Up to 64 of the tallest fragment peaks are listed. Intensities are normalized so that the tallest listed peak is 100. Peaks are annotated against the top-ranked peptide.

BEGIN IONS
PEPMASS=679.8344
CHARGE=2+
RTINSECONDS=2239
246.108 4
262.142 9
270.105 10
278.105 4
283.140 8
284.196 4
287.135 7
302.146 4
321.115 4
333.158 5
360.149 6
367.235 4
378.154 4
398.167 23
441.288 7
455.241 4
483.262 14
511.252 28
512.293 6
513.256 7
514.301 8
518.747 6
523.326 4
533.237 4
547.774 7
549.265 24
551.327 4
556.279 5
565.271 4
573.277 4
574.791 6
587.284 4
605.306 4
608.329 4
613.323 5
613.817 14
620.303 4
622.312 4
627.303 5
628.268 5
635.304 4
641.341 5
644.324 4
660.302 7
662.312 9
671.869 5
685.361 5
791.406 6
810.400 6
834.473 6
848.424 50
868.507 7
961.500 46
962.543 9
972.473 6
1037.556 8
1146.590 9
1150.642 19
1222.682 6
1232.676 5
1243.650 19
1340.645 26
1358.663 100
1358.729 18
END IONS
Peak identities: y2 +DK = 262.14 | y5 +GVM = 549.27 | y7 +LE = 791.41 | y8 +G = 848.42 | y9 +L = 961.50 | y11 +GQ = 1146.59 | y12 +P = 1243.65 | y12^2 = 622.31 | b3 +DPG = 270.11 | b4 +Q = 398.17 | b5 +L = 511.25 | b8 +GLE = 810.40 | y6-H2O = 660.30 | y11-NH3^2 = 565.27 | y12-H2O^2 = 613.32 | y12-NH3^2 = 613.82 | parent = 1358.66 | internal PGQ = 283.14 | internal LGL = 284.20
Suggested sequence: DPGQLGLEGVMDK, probability 99%
PTMs: none
Formula: C57H95N15O21S
Matched intensity: 56%
Bond coverage: 8 of 12
From protein: Zinc-dependent metalloprotease, MMP subfamily 2 (CCNA_03467, A0A0H3CF07)
Protein positions: 705-717
Protein's organism: Caulobacter vibrioides

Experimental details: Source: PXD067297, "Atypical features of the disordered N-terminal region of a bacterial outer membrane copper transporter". Sample species: Caulobacter vibrioides NA1000. Experimental condition: strain: NA1000; medium: PYE. Cleaved with trypsin. The instrument used was timsTOF Pro.